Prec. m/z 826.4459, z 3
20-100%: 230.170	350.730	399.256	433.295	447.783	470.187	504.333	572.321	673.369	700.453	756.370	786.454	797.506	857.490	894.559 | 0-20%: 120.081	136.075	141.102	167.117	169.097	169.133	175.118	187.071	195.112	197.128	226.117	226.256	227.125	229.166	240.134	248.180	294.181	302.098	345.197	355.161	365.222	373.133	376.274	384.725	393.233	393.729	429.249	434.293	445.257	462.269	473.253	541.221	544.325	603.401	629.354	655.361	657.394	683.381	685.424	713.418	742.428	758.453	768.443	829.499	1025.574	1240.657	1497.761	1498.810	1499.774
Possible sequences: {"(+229.16)-DGAVTLAPAADDAGEPPPVAGK(+229.16)": "99%"}
Error: -2.3 ppm | Bond coverage: 14 of 21 | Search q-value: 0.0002 | Protein match: Protein spire homolog 1 (SPIRE1, Q08AE8) | Location: 93-114 | Observed mass: 2476.316 Da | Residues whose order the peaks leave open: G2-A3, P8-A9, A10-E15
Interpreted peaks:
141.102 → internal AP-CO
167.117 → internal PP-CO
169.097 → internal AP
169.133 → internal PV-CO
187.071 → internal AD
195.112 → internal PP
197.128 → internal PV
230.170 → intact tag
240.134 → internal APA
294.181 → internal PPV
302.098 → internal ADD
345.197 → b1
350.730 → y5++
355.161 → internal PAAD
373.133 → internal AADD
376.274 → y1
399.256 → y6++
433.295 → y2
445.257 → a3
447.783 → y7++
462.269 → internal PPPVA
470.187 → internal PAADD
473.253 → b3
504.333 → y3
541.221 → internal PAADDA
544.325 → a4
572.321 → b4
603.401 → y4
655.361 → b5-H2O
673.369 → b5
700.453 → y5
768.443 → b6-H2O
786.454 → b6
797.506 → y6
829.499 → a7
857.490 → b7
894.559 → y7
1025.574 → b9

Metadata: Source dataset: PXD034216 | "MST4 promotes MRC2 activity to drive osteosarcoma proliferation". Taxon: Homo sapiens. The sample: strain: SaOS-2; material: osteosarcoma cells; tmt mix: MST4 overexpression and empty vector control, three replicates each. Proteolysis was carried out with trypsin. For these measurements the instrument was Orbitrap Fusion and fragmentation was done by HCD.